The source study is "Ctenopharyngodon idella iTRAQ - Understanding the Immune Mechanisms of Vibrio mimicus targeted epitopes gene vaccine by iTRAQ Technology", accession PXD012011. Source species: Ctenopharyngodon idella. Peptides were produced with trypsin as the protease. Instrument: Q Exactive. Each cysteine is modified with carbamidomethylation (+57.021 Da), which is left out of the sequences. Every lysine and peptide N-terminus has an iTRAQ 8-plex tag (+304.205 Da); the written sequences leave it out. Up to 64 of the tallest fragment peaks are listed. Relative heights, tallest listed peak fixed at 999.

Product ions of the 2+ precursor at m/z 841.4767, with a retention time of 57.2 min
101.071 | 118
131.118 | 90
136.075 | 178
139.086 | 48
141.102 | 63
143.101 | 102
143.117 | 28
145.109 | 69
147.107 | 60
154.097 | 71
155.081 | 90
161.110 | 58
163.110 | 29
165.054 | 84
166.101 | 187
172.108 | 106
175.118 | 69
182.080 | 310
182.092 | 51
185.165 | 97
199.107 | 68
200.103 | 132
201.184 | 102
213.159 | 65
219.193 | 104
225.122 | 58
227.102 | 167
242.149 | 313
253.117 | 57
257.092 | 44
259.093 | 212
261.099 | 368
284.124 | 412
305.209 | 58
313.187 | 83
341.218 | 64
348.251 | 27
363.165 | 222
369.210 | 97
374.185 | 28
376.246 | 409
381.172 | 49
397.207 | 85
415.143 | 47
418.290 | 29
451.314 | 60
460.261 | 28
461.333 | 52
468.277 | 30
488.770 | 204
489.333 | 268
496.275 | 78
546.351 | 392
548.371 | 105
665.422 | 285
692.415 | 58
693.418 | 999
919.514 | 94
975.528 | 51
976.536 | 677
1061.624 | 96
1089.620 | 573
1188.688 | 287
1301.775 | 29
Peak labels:
imm Q: 101.071
imm Y: 136.075
int(QA-28): 172.108
y1: 182.080
int(LV-28): 185.165
int(PE-28): 199.107
int(QA): 200.103
int(LV): 213.159
int(PE): 227.102
int(IQ): 242.149
y2: 253.117
int(PEG): 284.124
intact tag: 305.209
int(IQA): 313.187
int(VIQ): 341.218
a1: 348.251
y3-18: 363.165
b1: 376.246
y3: 381.172
int(PEGL): 397.207
a2: 461.333
b2: 489.333
int(PEGLV): 496.275
b3: 546.351
a4: 665.422
b4: 693.418
b6: 919.514
b7: 976.536
a8: 1061.624
b8: 1089.620
b9: 1188.688
b10: 1301.775
Ranked matches: {"ALGFPEGLVIQAY": "99%"}
PTMs: only the fixed ones | Calculated monoisotopic mass: 1680.9394 Da | Bonds covered: 11 of 12 | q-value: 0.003 | Measured neutral mass: 1680.939 Da | Termini: one end was not made by the enzyme | Order not shown by the fragments: P5-E6